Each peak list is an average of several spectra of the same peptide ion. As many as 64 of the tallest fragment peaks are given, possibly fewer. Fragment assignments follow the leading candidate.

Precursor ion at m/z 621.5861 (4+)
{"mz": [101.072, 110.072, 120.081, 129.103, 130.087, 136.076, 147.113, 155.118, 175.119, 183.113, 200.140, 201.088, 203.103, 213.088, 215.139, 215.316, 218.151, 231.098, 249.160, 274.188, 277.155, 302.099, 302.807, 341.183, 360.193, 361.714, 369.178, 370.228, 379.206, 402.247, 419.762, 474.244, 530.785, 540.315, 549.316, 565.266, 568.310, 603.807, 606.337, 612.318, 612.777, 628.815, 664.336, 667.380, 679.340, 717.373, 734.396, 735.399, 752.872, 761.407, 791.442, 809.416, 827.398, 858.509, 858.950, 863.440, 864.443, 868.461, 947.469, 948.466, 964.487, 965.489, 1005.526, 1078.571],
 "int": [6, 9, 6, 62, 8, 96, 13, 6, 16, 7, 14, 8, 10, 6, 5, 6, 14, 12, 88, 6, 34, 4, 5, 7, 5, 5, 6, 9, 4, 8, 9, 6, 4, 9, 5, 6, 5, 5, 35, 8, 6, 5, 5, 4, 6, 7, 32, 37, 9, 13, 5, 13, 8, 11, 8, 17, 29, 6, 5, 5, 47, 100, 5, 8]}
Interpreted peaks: 147.113 [y1], 218.151 [y2], 868.461 [y7], 1005.526 [y8], 628.815 [y10++], 679.340 [y11++], 752.872 [y12++], 809.416 [y13++], 858.950 [y14++], 200.140 [b2], 540.315 [b5], 129.103 [y1-H2O], 130.087 [y1-NH3], 183.113 [b2-NH3], 341.183 [int PDK], 568.310 [int PDKNI], 667.380 [int PDKNIV], 110.072 [imm. H], 120.081 [imm. F], 136.076 [imm. Y]
Proposed peptides:
- KAPDKNIVIFTHNHC[Carbamidomethyl]LTYIAK (0.99)
PTMs: carbamidomethylation on C15; Theoretical neutral mass: 2482.3155 Da; Matched intensity: 32%; Cleavages seen: 11 of 20; From protein: Lipopolysaccharide core heptose(II)-phosphate phosphatase (ais, P45565); Organism: Escherichia coli

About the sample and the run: Sample from Escherichia coli. Precursor fragmentation: HCD.